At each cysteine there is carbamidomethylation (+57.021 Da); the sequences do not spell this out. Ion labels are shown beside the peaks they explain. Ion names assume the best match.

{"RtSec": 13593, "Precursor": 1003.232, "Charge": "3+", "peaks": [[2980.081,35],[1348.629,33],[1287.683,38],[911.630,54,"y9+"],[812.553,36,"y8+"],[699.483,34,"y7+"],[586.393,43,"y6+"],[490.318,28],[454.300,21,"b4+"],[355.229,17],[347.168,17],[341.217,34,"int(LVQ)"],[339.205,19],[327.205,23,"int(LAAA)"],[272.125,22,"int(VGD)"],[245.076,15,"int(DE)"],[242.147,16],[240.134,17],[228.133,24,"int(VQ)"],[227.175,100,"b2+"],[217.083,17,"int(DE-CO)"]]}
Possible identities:
1. ILVQLAQLQDEEVGDGTTSVVILAAALLK: 60%
Observed mass: 3006.674 Da

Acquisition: The material is from Schistosoma mansoni. Sample conditions: material: male head; time: adult, 45 days after mouse infection; sex: male. Cleavage enzyme: trypsin.